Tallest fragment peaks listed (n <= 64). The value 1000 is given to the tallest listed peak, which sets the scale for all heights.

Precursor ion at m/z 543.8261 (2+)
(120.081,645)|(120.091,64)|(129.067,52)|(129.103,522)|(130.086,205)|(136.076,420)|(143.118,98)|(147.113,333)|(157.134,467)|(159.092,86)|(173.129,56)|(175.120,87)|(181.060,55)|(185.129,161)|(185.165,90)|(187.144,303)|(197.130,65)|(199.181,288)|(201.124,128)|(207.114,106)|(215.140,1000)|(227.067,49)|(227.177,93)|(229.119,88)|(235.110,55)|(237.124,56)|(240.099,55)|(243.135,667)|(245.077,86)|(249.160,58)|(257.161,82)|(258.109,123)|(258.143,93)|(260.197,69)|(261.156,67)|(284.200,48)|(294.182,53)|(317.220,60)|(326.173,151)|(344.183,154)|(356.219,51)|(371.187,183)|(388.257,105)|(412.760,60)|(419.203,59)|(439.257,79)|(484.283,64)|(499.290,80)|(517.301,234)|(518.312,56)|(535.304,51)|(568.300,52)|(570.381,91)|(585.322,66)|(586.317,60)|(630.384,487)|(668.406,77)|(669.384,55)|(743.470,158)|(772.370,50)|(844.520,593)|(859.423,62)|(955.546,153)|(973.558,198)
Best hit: IETIIEQIK
Probability correct: 0.99
Chemical formula: C49H87N11O16
Cleavages seen: 8 of 8
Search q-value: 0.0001
Precursor neutral mass: 1085.638 Da
Residues the ladder does not order: none
Ion assignments:
(120.081,645) <none>|(120.091,64) <none>|(129.067,52) <none>|(129.103,522) <y_1-H2O>|(130.086,205) <y_1-NH3>|(136.076,420) <none>|(143.118,98) <none>|(147.113,333) <y_1>|(157.134,467) <none>|(159.092,86) <none>|(173.129,56) <none>|(175.120,87) <none>|(181.060,55) <none>|(185.129,161) <none>|(185.165,90) <none>|(187.144,303) <none>|(197.130,65) <none>|(199.181,288) <internal-II-CO>|(201.124,128) <none>|(207.114,106) <none>|(215.140,1000) <a_2>|(227.067,49) <none>|(227.177,93) <internal-II>|(229.119,88) <none>|(235.110,55) <none>|(237.124,56) <none>|(240.099,55) <internal-EQ-H2O>|(243.135,667) <b_2>|(245.077,86) <none>|(249.160,58) <none>|(257.161,82) <none>|(258.109,123) <internal-EQ>|(258.143,93) <none>|(260.197,69) <y_2>|(261.156,67) <none>|(284.200,48) <none>|(294.182,53) <none>|(317.220,60) <none>|(326.173,151) <b_3-H2O>|(344.183,154) <b_3>|(356.219,51) <internal-IIE>|(371.187,183) <none>|(388.257,105) <y_3>|(412.760,60) <none>|(419.203,59) <none>|(439.257,79) <b_4-H2O>|(484.283,64) <none>|(499.290,80) <y_4-H2O>|(517.301,234) <y_4>|(518.312,56) <none>|(535.304,51) <none>|(568.300,52) <none>|(570.381,91) <none>|(585.322,66) <none>|(586.317,60) <none>|(630.384,487) <y_5>|(668.406,77) <none>|(669.384,55) <none>|(743.470,158) <y_6>|(772.370,50) <none>|(844.520,593) <y_7>|(859.423,62) <none>|(955.546,153) <y_8-H2O>|(973.558,198) <y_8>

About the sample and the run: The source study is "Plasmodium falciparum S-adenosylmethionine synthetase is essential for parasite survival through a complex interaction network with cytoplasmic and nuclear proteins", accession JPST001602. Sample conditions: organism: Plasmodium falciparum; strain: NF54; extract: streptavidin pull-down of biotinylated proteins; method: nanoLC-MS/MS Orbitrap Exploris 480 DDA positive mode. Enzyme used for proteolysis: trypsin. The technique used to fragment the peptides was HCD.